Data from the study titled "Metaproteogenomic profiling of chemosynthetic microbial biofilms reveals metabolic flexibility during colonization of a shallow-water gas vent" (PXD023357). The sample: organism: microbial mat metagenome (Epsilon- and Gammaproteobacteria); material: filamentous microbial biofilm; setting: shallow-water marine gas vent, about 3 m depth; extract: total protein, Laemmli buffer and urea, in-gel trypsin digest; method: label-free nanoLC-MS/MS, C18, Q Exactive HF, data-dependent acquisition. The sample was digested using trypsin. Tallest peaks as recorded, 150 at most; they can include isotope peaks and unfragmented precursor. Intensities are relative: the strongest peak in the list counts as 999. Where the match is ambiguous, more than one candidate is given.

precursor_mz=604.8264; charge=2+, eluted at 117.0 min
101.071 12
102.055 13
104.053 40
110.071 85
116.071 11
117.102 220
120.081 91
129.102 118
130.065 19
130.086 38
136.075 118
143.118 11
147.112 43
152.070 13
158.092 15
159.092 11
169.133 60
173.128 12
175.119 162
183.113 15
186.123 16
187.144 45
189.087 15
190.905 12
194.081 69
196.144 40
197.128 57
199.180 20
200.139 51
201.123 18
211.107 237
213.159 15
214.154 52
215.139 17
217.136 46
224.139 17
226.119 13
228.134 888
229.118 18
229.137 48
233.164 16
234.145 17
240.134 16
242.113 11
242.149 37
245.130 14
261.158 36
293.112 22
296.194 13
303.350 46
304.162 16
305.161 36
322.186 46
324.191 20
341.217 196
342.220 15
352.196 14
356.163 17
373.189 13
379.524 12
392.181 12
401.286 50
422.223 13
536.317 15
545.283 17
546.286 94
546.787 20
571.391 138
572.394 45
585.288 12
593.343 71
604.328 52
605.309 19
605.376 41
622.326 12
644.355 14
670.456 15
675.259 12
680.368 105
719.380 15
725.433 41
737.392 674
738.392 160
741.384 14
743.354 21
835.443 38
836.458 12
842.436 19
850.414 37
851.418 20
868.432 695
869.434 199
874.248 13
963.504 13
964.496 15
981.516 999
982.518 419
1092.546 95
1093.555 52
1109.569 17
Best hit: VQLMGSGTIFR
Conf.: very high, 99%
Modified residues: none
Molecular formula: C53H89N15O15S
Monoisotopic mass: 1207.6383 Da
Precursor mass error: -0.1 ppm
Matched intensity: 76%
Backbone bonds with an ion: 9 of 10
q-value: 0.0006
Measured neutral mass: 1207.638 Da
Annotated peaks:
* 101.071 = immonium Q
* 104.053 = immonium M
* 120.081 = immonium F
* 158.092 = y(1)-NH3
* 175.119 = y(1)
* 187.144 = int TI-CO
* 197.128 = int TI-H2O
* 200.139 = a(2)
* 211.107 = b(2)-NH3
* 214.154 = int QL-CO
* 215.139 = int TI
* 217.136 = int LM-CO
* 228.134 = b(2)
* 229.137 = b(2) isotope
* 233.164 = int IF-CO
* 242.149 = int QL
* 245.130 = int LM
* 261.158 = int IF
* 305.161 = y(2)-NH3
* 322.186 = y(2)
* 324.191 = b(3)-NH3
* 341.217 = b(3)
* 342.220 = b(3) isotope
* 373.189 = int QLM
* 536.317 = y(4)
* 546.286 = y(10)-H2O(2+)
* 546.787 = y(10)-H2O(2+) isotope
* 593.343 = y(5)
* 680.368 = y(6)
* 719.380 = y(7)-H2O
* 737.392 = y(7)
* 738.392 = y(7) isotope
* 850.414 = y(8)-H2O
* 851.418 = y(8)-H2O isotope
* 868.432 = y(8)
* 869.434 = y(8) isotope
* 963.504 = y(9)-H2O
* 964.496 = y(9)-NH3
* 981.516 = y(9)
* 982.518 = y(9) isotope
* 1092.546 = y(10)-NH3
* 1093.555 = y(10)-NH3 isotope
* 1109.569 = y(10)